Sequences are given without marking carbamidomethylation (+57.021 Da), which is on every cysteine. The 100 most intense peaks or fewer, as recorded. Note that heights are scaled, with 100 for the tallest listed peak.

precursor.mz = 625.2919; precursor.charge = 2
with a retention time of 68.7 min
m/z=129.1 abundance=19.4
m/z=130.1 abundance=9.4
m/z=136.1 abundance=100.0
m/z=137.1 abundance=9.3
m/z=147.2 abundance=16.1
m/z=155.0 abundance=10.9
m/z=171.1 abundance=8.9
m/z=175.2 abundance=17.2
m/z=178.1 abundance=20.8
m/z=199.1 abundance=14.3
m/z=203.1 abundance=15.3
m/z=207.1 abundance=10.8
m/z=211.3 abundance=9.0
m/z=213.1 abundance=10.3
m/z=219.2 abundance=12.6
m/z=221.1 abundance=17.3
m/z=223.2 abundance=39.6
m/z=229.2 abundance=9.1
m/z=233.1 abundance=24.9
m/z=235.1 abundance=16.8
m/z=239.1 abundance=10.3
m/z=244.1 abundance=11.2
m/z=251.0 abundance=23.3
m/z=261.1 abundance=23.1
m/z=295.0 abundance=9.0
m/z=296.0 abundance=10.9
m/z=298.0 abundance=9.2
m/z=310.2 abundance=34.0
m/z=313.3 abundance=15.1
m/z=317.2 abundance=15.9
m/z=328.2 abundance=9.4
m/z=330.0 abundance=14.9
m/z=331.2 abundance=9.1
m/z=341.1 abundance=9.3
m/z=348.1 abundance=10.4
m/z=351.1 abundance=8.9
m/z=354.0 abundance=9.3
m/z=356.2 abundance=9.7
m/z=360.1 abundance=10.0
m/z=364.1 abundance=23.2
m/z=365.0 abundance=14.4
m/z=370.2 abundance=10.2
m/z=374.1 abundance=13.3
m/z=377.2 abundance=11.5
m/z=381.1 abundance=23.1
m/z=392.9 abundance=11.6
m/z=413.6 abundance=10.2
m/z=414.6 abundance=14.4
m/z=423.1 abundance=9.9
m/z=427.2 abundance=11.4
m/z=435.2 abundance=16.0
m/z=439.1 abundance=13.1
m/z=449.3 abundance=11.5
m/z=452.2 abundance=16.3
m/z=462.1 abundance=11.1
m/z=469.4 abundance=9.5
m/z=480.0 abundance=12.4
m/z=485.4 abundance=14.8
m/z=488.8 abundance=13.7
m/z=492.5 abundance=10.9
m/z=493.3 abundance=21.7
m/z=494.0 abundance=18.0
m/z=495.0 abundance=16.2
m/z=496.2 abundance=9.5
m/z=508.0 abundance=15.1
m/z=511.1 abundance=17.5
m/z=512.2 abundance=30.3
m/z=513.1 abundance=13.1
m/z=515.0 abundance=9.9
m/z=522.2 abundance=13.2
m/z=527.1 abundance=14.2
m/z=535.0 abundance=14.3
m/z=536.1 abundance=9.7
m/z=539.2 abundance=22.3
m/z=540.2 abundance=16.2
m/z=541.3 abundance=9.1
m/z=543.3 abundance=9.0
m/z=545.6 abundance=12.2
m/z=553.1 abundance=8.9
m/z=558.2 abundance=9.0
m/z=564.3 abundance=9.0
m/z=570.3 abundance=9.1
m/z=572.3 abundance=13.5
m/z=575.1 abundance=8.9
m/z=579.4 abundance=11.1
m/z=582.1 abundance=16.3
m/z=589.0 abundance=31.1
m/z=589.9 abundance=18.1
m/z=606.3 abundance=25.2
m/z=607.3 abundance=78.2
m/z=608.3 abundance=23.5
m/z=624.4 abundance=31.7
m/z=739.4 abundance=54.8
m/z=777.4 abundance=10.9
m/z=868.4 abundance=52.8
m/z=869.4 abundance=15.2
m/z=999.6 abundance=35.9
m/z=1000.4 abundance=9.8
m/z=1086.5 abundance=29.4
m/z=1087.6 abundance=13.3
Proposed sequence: YSMEISSAAYK 99%
Modifications: none | Formula: C55H84N12O19S | Theoretical neutral mass: 1248.5696 Da | Mass error: -0.3 ppm | Explained intensity: 26% | Bonds covered: 9 of 10 | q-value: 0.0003 | Protein: Lipoxygenase (LOC101263024, A0A3Q7GDK8) | Position in protein: 632-642 | Organism: Solanum lycopersicum
Annotation: y1 = 147.2, a2 = 223.2, b2-H2O = 233.1, b2 = 251.0, y2 = 310.2, a3 = 354.0, b3-H2O or y3-NH3 = 364.1, y3 = 381.1, y4 = 452.2, b4 = 511.1, y5 = 539.2, y7 = 739.4, y8 = 868.4, y9 = 999.6, y9 13C = 1000.4, y10 = 1086.5, y10 13C = 1087.6

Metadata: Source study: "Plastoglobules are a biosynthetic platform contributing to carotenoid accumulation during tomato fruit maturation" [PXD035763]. Derived from Solanum lycopersicum. The sample: strain: Micro-Tom; material: fruit plastoglobules. Proteolysis was carried out with trypsin. Instrument: Orbitrap Exploris 480. Fragment tolerance: 0.5 m/z.